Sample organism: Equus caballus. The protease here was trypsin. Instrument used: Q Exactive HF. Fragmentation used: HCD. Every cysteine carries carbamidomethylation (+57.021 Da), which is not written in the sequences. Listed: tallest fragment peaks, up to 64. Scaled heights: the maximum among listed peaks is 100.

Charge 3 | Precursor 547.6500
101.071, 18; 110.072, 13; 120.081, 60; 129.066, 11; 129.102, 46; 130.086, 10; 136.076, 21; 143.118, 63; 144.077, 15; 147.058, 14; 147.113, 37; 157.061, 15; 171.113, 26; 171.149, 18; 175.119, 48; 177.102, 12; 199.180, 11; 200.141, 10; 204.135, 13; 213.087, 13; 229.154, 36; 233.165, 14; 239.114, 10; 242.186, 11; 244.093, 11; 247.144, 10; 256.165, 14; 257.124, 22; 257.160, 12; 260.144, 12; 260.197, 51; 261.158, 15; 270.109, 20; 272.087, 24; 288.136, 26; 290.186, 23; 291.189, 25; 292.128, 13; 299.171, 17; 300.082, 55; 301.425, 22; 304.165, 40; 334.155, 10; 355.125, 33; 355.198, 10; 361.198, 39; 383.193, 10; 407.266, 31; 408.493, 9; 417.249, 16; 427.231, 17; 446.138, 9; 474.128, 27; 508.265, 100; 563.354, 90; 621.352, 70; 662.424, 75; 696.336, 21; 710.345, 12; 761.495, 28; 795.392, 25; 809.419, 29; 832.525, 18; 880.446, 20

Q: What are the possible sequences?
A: AVQQPDGLAVVGVFLK (prob. 99%)

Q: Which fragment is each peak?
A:
y5	563.354
y6	662.424
a2	143.118
Imm-F	120.081
y2	260.197
y1-H2O	129.102
GVF internal	304.165
y1	147.113
y3	407.266
b8	809.419
y7	761.495
b2	171.113
b7	696.336
b9	880.446
PDG internal	270.109
Imm-Q	101.071
y8	832.525
b4	427.231
b3	299.171
GVFL internal	417.249
VVG internal	256.165
y3++	204.135
y2-H2O	242.186
PDGL internal	383.193
y1-NH3	130.086